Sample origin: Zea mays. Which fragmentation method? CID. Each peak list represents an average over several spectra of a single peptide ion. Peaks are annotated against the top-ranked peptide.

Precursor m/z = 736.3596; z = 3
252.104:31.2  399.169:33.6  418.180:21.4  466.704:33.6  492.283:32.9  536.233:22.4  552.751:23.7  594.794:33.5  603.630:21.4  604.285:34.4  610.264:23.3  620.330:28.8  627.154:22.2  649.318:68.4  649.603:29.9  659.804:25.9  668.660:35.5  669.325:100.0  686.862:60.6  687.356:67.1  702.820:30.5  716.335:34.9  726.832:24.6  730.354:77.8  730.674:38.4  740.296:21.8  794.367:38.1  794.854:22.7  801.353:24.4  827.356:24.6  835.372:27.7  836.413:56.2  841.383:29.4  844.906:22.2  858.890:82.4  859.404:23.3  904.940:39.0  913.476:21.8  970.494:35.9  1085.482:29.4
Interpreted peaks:
| m/z | ion |
|---|---|
| 252.104 | internal HGG |
| 399.169 | b(4) |
| 418.180 | b(8)^2 |
| 466.704 | b(9)^2 |
| 492.283 | y(4) |
| 536.233 | b(5) |
| 610.264 | b(12)-H2O^2 |
| 620.330 | y(5) |
| 649.318 | y(18)^3 |
| 686.862 | y(13)^2 |
| 687.356 | y(13)^2 isotope |
| 730.354 | p-H2O^3 |
| 730.674 | p-NH3^3 |
| 794.367 | b(16)^2 |
| 835.372 | b(8) |
| 836.413 | y(16)^2 |
| 904.940 | y(17)^2 |
| 913.476 | y(8) |
| 970.494 | y(9) |
Candidates, best first:
- GFGHHGQNPPAHGGVHQPTFK, 0.90
PTMs: none; Formula: C99H139N33O26; Residues whose order the peaks leave open: G1-G3, G6-N8, P10-H12, G14-H16, P18-K21